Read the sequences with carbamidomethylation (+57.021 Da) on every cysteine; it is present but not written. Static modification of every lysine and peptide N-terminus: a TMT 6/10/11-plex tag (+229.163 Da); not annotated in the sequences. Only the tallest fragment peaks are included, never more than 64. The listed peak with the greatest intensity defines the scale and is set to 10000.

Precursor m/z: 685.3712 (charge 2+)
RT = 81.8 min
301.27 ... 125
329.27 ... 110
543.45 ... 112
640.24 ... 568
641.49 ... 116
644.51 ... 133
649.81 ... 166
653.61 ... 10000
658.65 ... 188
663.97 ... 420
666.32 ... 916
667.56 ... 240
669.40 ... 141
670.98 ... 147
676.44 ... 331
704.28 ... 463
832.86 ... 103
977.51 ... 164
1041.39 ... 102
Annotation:
  666.32 y5
  704.28 b4
Possible sequences:
1. VM[+15.9949]LDLQSYR [0.90]
Elemental formula: C57[13C]4H101N14[15N]O18S; Backbone bonds with an ion: 1 of 8; Protein's organism: Homo sapiens; Neutral mass: 1368.728 Da; Order not shown by the fragments: V1-D4, L5-R9

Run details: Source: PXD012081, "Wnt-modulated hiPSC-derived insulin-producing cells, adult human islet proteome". Sample species: Homo sapiens. Sample details: run type: fraction series; material: hiPSC-derived pancreatic endocrine cells and adult pancreatic islets (mixed in TMT pool); extract: basic pH reversed-phase peptide fraction. Digested with trypsin. For these measurements the instrument was Orbitrap Fusion and fragmentation was done by CID. Fragments were measured at unit resolution, so match them within 0.5 m/z.